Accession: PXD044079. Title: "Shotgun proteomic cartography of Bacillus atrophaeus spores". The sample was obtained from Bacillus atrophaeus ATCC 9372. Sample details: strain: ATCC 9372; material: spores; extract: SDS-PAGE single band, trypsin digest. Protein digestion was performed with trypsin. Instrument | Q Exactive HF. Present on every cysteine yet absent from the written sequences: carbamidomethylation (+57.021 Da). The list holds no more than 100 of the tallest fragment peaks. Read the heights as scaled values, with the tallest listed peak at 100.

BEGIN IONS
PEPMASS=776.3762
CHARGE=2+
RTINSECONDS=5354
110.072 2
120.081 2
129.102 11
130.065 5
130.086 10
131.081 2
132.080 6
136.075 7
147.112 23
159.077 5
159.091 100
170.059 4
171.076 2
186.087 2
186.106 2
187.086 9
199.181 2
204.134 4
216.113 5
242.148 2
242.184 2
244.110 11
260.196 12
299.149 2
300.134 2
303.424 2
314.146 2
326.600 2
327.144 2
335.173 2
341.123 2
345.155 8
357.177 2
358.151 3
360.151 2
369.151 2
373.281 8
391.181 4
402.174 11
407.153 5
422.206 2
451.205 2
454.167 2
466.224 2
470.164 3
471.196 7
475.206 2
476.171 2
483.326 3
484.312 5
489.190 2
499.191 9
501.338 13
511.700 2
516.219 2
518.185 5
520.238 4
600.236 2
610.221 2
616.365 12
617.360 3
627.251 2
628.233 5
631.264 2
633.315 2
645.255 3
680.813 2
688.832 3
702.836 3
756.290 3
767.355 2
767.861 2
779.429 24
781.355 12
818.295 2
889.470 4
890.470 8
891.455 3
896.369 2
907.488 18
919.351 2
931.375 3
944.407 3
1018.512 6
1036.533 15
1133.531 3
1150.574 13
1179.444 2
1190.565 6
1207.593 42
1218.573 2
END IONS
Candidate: TGWGNEQYDQLIK
Reliability: near certain
Modified residues: none
Formula: C69H102N18O23
Precursor mass error: +0.9 ppm
Intensity explained: 75%
Cleavages seen: 11 of 12
From protein: Dipeptide ABC transporter (Dipeptide-binding lipoprotein) (BATR1942_04165, A0ABM5LVM4)
Species: Bacillus atrophaeus
Observed mass: 1550.738 Da
Order taken from the database: T1-G2
What each peak is: y1-H2O at 129.102, y1-NH3 at 130.086, a2 at 131.081, immonium Y at 136.075, y1 at 147.112, b2 at 159.077, immonium W at 159.091, internal GW-CO at 216.113, internal QL at 242.148, y2-H2O at 242.184, internal GW at 244.110, y2 at 260.196, b3-H2O at 327.144, b3 at 345.155, internal DQL at 357.177, internal WGN at 358.151, y3 at 373.281, b4 at 402.174, internal QYD at 407.153, y4-H2O at 483.326, y4-NH3 at 484.312, b5-NH3 at 499.191, y4 at 501.338, b5 at 516.219, internal YDQL at 520.238, y5 at 616.365, b6-H2O at 627.251, b6-NH3 at 628.233, b6 at 645.255, y11-NH3++ at 688.832, b7-NH3 at 756.290, prec-NH3++ at 767.861, y6 at 779.429, y7-H2O at 889.470, y7-NH3 at 890.470, y7 at 907.488, b8-NH3 at 919.351, y8-H2O at 1018.512, y8 at 1036.533, y9 at 1150.574, y10-NH3 at 1190.565, y10 at 1207.593